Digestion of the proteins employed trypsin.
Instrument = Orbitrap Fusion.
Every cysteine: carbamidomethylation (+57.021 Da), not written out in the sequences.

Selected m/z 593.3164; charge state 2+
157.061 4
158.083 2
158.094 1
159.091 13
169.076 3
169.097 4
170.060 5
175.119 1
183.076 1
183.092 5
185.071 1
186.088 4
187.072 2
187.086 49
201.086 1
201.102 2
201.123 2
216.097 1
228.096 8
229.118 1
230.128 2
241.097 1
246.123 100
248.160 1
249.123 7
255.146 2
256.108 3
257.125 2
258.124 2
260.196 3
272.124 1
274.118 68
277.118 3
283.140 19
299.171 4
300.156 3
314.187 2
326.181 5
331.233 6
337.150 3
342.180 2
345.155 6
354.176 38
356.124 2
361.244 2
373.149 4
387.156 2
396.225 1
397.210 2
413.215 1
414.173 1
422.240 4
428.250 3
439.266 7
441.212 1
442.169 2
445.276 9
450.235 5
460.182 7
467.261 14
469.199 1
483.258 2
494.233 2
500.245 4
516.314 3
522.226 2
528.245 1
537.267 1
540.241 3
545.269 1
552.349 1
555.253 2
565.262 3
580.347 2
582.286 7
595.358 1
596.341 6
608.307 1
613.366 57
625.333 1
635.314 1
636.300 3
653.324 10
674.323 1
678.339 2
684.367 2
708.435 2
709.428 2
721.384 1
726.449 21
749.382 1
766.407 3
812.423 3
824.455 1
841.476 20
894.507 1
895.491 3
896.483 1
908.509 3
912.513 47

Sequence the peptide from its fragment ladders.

Neutral mass 1184.618 Da (precursor m/z 593.3164, 2+).

y ladder as read from the C-terminus, with water plus a proton (19.018) as the base:
y2 260.196: +241.178 = tentatively K + L/I, order unknown
y3 331.233: +71.037 = A
y4 445.276: +114.043 = N
y5 516.314: +71.038 = A
y6 613.366: +97.052 = P
y7 726.449: +113.083 = L/I
y8 841.476: +115.027 = D
y9 912.513: +71.037 = A
MH+ minus the last y ion: 273.11 = tentatively C(+57.02) + L/I, or S + W, order unknown

b ladder, starting at 1.007 for a proton, read from the N-terminus:
b2 274.118: +273.111 = tentatively C(+57.02) + L/I, or S + W, order unknown
b3 345.155: +71.037 = A
b4 460.182: +115.027 = D

These singly charged ions give only part of the sequence: {273.111}ADLPANA{241.178}. I and L are not distinguished.

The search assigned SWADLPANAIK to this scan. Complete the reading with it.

SW weighs 273.111, for the gap of 273.111.
IK weighs 241.179, for the gap of 241.178.
Whole peptide: calculated 1184.619 Da, measured 1184.618.

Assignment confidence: very high
Peak identities: 246.123 is a2; 274.118 is b2; 613.366 is y6; 912.513 is y9; 354.176 is internal PANA; 726.449 is y7; 841.476 is y8; 283.140 is internal PAN; 467.261 is internal PANAI; 159.091 is imm(W); 445.276 is y4; 460.182 is b4; 596.341 is y6-NH3; 331.233 is y3; 345.155 is b3; 169.097 is internal PA; 373.149 is internal WAD; 186.088 is internal AN; 299.171 is internal NAI; 260.196 is y2; 516.314 is y5; 256.108 is b2-H2O; 300.156 is internal ADL; 895.491 is y9-NH3; 428.250 is y4-NH3; 187.072 is internal AD; 709.428 is y7-NH3; 201.123 is internal DL-CO; 397.210 is internal ADLP; 258.124 is internal WA; 257.125 is internal ANA; 555.253 is b5-H2O; 230.128 is internal WA-CO; 442.169 is b4-H2O; 894.507 is y9-H2O; 824.455 is y8-NH3; 396.225 is internal LPAN; 229.118 is internal DL